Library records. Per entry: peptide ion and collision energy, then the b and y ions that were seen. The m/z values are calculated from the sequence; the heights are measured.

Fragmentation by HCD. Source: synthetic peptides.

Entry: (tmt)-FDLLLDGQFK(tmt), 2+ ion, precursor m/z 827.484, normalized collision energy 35
376.276 = 380 (y1), 377.239 = 220 (b1), 492.266 = 1000 (b2),
523.344 = 280 (y2), 605.350 = 490 (b3), 651.403 = 90 (y3),
708.424 = 960 (y4), 718.434 = 560 (b4), 823.451 = 330 (y5),
831.518 = 270 (b5), 936.535 = 340 (y6), 946.545 = 900 (b6),
1003.566 = 70 (b7), 1049.619 = 200 (y7), 1131.625 = 140 (b8),
1162.703 = 300 (y8), 1277.730 = 180 (y9), 1278.693 = 160 (b9)

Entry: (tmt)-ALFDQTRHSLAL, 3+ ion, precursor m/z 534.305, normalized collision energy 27
132.102 = 273 (y1), 203.139 = 473 (y2), 316.223 = 18 (y3),
414.291 = 55 (b2), 463.264 = 164 (y8^2), 520.778 = 18 (y9^2),
531.301 = 146 (b7^2), 540.314 = 18 (y5), 561.360 = 36 (b3),
599.830 = 345 (b8^2), 643.346 = 837 (b9^2), 676.387 = 182 (b4),
696.415 = 18 (y6), 699.888 = 1000 (b10^2), 735.407 = 818 (b11^2),
797.463 = 36 (y7)

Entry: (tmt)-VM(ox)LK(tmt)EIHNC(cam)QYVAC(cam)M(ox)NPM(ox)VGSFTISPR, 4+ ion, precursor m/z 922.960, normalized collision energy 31
175.119 = 50 (y1), 272.172 = 150 (y2), 359.204 = 250 (y3),
472.288 = 50 (y4), 573.336 = 150 (y5), 576.649 = 200 (b10^3),
604.311 = 650 (y11^2), 631.004 = 300 (b11^3), 663.404 = 100 (b7^2),
664.027 = 200 (b12^3), 687.706 = 150 (b13^3), 720.404 = 200 (y6),
741.049 = 50 (b14^3), 807.436 = 250 (y7), 828.075 = 250 (b16^3),
860.426 = 50 (b17^3), 864.457 = 1000 (y8), 909.438 = 100 (b18^3),
946.002 = 300 (b11^2), 963.526 = 600 (y9), 995.536 = 350 (b12^2),
1031.055 = 350 (b13^2), 1110.561 = 100 (y10), 1111.070 = 100 (b14^2),
1207.614 = 400 (y11), 1241.609 = 300 (b16^2), 1321.657 = 50 (y12)